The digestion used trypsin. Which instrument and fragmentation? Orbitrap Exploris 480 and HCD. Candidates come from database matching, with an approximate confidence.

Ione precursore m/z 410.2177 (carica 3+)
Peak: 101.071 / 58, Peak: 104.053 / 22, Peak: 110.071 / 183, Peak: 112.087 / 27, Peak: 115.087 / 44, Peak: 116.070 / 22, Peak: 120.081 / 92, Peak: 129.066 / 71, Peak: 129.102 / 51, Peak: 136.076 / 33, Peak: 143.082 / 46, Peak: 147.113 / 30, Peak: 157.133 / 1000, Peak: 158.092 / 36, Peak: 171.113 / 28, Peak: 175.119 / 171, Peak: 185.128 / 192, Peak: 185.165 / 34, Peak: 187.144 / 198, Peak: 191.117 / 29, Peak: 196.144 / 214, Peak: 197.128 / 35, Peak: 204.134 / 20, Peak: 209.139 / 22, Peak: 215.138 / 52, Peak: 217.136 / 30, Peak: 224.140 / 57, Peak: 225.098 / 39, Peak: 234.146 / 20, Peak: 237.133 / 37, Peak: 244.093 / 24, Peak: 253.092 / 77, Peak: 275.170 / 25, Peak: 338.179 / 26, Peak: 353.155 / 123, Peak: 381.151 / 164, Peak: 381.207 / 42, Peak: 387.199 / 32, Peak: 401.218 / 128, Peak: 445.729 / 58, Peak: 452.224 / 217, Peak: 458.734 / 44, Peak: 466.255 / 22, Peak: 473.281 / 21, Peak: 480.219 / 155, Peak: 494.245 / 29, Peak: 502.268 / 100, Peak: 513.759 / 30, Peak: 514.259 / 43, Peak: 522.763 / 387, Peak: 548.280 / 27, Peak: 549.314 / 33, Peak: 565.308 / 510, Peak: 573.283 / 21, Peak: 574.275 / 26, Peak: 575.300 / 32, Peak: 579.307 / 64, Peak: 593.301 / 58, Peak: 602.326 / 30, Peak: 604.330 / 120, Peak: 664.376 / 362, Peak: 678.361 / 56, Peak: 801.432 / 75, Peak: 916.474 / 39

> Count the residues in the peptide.
The peptide is 11 residues long.

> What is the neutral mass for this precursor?
(m/z − 1.00728) × 3 = 1227.631 Da.

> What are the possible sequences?
ALGADHVINYR
Conf.: confident
Other candidates: none

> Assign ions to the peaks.
101.071 -> internal GA-CO | 110.071 -> imm H | 112.087 -> imm R-NH3 | 129.066 -> internal GA | 136.076 -> imm Y | 157.133 -> a2 | 158.092 -> y1-NH3 | 171.113 -> internal LG | 175.119 -> y1 | 185.128 -> b2 | 209.139 -> internal HV-CO | 224.140 -> b3-H2O | 225.098 -> internal DH-CO | 237.133 -> internal HV | 244.093 -> internal GAD | 253.092 -> internal DH | 338.179 -> y2 | 381.151 -> internal GADH | 401.218 -> y6++ | 452.224 -> y3 | 458.734 -> y7++ | 513.759 -> y9-H2O++ | 522.763 -> y9++ | 548.280 -> y4-NH3 | 565.308 -> y4 | 579.307 -> y10++ | 664.376 -> y5 | 801.432 -> y6

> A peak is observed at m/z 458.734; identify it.
m/z 458.734 = y7++; the last 7 residues (DHVINYR), charge 2+.

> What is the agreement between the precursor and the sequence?
Theoretical m/z 410.2193; mass error -3.9 ppm.

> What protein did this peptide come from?
Alcohol dehydrogenase (RL2813, Q1MFH1, Rhizobium johnstonii), residues 208 to 218 (not unique: other genes encoding it, 15).

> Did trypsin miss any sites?
No, none.